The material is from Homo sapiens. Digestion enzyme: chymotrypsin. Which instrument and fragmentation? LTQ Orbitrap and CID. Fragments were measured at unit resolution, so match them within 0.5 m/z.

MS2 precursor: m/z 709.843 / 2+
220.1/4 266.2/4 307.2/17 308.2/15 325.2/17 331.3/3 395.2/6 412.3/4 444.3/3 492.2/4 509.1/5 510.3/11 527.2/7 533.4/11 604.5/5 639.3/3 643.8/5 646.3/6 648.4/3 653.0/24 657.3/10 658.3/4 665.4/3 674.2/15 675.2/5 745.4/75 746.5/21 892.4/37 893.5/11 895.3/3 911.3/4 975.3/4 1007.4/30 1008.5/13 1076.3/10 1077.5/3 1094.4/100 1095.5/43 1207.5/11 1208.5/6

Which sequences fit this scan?
NPISDFPDTTSPK (prob. 0.99)

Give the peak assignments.
y10+ at 1094.4, y7+ at 745.4, y10+ 13C at 1095.5, y8+ at 892.4, y9+ at 1007.4, y12++ at 653.0, y7+ 13C at 746.5, b3+ at 325.2, b3-H2O+ at 307.2, b6+ at 674.2, y9+ 13C at 1008.5, b5-NH3+ at 510.3, y11+ at 1207.5, y8+ 13C at 893.5, y5+ at 533.4, b6-NH3+ at 657.3, y10-H2O+ at 1076.3, b5+ at 527.2, y11+ 13C at 1208.5, b4-NH3+ at 395.2, a6+ at 646.3, b5-H2O+ at 509.1, b6+ 13C at 675.2, y12-H2O++ at 643.8, y11++ at 604.5, b4+ at 412.3, b6-NH3+ 13C at 658.3, y6+ at 648.4, y3+ at 331.3

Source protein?
Kininogen-1 (KNG1, P01042), residues 601 to 613.